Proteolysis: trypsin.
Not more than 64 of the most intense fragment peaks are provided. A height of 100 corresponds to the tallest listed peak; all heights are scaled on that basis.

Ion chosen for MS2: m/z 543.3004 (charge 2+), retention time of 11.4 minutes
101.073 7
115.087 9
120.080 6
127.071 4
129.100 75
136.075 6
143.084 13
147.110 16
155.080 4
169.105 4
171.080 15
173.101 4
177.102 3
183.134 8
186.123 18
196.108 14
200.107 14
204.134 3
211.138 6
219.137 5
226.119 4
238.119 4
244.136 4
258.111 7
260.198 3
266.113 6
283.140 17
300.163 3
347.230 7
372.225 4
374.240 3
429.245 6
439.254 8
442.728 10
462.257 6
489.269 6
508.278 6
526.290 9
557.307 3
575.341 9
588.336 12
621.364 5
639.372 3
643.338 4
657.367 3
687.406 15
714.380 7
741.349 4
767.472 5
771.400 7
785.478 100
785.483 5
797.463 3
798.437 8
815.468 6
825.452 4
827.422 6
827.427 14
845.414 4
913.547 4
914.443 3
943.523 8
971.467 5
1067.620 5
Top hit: AAGAQVVDNLK
Confidence in the match: 0.99
Molecular formula: C46H80N14O16
Monoisotopic mass: 1084.5877 Da
Explained intensity: 14%
Neutral mass: 1084.586 Da
Order not fixed by the main ion series: G3-A4, L10-K11
Assigned peaks: a2+ = 115.087, b2+ = 143.084, y2+ = 260.198, y3+ = 374.240, y4+ = 489.269, y5+ = 588.336, y6+ = 687.406, y7-NH3+ = 798.437, y7+ = 815.468, y9+ = 943.523